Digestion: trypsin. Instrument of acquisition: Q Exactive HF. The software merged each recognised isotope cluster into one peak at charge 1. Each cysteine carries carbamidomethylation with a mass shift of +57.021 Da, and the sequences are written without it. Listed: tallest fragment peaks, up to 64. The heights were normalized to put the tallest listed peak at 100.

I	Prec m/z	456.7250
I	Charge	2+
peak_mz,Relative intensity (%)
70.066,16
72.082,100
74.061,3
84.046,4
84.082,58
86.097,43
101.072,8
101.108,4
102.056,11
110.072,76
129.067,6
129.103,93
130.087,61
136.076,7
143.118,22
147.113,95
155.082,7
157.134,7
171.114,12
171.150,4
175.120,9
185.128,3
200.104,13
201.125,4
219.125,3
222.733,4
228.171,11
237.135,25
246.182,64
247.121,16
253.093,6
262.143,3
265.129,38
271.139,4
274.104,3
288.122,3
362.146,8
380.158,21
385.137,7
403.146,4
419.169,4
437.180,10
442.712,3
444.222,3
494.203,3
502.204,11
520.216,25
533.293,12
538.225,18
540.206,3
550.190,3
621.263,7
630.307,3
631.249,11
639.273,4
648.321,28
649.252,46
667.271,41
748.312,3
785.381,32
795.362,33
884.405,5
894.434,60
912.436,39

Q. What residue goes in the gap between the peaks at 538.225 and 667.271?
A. The distance between the peaks is 129.046, which fits the residue mass of glutamate (E), 129.043.

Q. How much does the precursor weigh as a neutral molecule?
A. 911.435 Da, from (m/z − 1.00728) × 2.

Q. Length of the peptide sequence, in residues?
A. The peptide is 8 residues long.

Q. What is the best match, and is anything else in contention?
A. [Formyl]-VHDGTEVK
Confidence: good

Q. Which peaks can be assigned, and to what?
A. 147.11 y1, 246.18 y2, 533.29 y5, 648.32 y6, 785.38 y7, 265.13 b2, 380.16 b3, 437.18 b4, 538.23 b5, 667.27 b6, 129.10 y1-18, 130.09 y1-17, 228.17 y2-18, 630.31 y6-18, 247.12 b2-18, 362.15 b3-18, 419.17 b4-18, 520.22 b5-18, 237.14 a2, 639.27 a6, 253.09 int HD, 274.10 int DGT, 288.12 int GTE, 403.15 int DGTE, 72.08 immonium V, 74.06 immonium T, 84.05 immonium E-18, 84.08 immonium K-17, 101.11 immonium K, 102.06 immonium E, 110.07 immonium H

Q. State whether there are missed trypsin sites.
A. None.

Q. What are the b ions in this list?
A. b2, b3, b4, b5 and b6.